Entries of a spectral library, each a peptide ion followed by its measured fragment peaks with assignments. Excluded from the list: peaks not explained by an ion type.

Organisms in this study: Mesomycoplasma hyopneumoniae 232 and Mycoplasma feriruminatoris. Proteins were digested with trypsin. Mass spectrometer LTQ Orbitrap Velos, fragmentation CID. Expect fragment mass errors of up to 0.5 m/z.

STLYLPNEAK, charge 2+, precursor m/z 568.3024
(189.01, 4) b2+,(284.10, 32) b3-H2O+,(302.00, 10) b3+,(347.11, 4) y3+,(437.20, 10) a4+,
(447.06, 10) b4-H2O+,(461.18, 10) y4+,(465.21, 23) b4+,(466.32, 5) b4+ iso1,(474.35, 43) y8++,
(541.26, 9) y5-NH3+,(578.37, 5) b5+,(671.31, 100) y6+,(672.32, 20) y6+ iso1,(834.40, 80) y7+,
(835.40, 23) y7+ iso1,(947.46, 29) y8+,(948.45, 8) y8+ iso1,(989.50, 3) b9+
Conf.: almost certain, 99%

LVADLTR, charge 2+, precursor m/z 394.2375
(185.14, 26) a2+,(213.15, 21) b2+,(276.24, 2) y2+,(504.31, 7) y4+,(505.40, 1) y4+ iso1,
(575.37, 100) y5+,(576.36, 15) y5+ iso1,(674.51, 3) y6+
Conf.: almost certain, 98%